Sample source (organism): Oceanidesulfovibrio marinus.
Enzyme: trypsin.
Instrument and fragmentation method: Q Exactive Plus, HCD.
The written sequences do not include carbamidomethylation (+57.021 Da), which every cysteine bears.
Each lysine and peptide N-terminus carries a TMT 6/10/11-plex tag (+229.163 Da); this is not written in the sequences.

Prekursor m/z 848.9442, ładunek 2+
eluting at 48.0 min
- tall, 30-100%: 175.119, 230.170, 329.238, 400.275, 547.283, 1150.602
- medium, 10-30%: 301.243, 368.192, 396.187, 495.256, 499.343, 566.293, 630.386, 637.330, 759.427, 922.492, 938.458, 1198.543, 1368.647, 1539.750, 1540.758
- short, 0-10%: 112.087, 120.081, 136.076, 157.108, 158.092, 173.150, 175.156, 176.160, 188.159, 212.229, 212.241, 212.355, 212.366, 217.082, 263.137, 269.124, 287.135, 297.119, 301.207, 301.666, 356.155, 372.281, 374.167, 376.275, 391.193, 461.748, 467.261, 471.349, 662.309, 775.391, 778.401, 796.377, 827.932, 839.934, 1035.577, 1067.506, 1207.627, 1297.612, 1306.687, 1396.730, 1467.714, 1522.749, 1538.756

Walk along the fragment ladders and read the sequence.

For precursor m/z 848.9442 and charge 2+: neutral mass 1695.874 Da.

The y series is read from the C-terminus and starts from water plus a proton (19.018):
y1 175.119: +156.101 = R
y3 391.193: +216.074 = maybe D + T, or E + S; order not shown
y ion 547.283: +156.090 = maybe R, or G + V; order not shown
y ion 662.309: +115.026 = D
y ion 775.391: +113.082 = L/I
y ion 938.458: +163.067 = Y
y ion 1067.506: +129.048 = E
y ion 1198.543: +131.037 = M
y ion 1297.612: +99.069 = V
y ion 1368.647: +71.035 = A
The gap from the last y ion to the whole peptide (MH+) is 328.23, which corresponds to V with the terminal +229.16

b ladder from the N-terminus, baseline proton = 1.007:
b1 329.238: +328.231 = V with the terminal +229.16
b2 400.275: +71.037 = A
b3 499.343: +99.068 = V
b4 630.386: +131.043 = M
b5 759.427: +129.041 = E
b6 922.492: +163.065 = Y
b7 1035.577: +113.085 = L/I
b8 1150.602: +115.025 = D
b9 1207.627: +57.025 = G
b10 1306.687: +99.060 = V
MH+ - H2O - last b ion: 372.18 = a gap, not read here

From these steps alone: VAVMEYLDGV<gap 216.074>R. Read L as L or I.

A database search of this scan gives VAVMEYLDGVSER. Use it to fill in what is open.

216.074 Da is SE, whose residues add up to 216.075.
Its calculated mass is 1695.870 Da, and the precursor gives 1695.874.

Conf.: 99%
Peak labels:
immonium R-NH3	112.087
immonium Y	136.076
y1-H2O+	157.108
y1-NH3+	158.092
y1+	175.119
int(SE)	217.082
whole tag	230.170
y2-NH3+	287.135
a1+	301.243
b1+	329.238
a2+	372.281
y3-NH3+	374.167
y3+	391.193
b2+	400.275
a3+	471.349
b3+	499.343
y5+	547.283
b4+	630.386
y6+	662.309
b5+	759.427
y7+	775.391
p-H2O++	839.934
b6+	922.492
y8+	938.458
b7+	1035.577
y9+	1067.506
b8+	1150.602
y10+	1198.543
b9+	1207.627
y11+	1297.612
b10+	1306.687
y12+	1368.647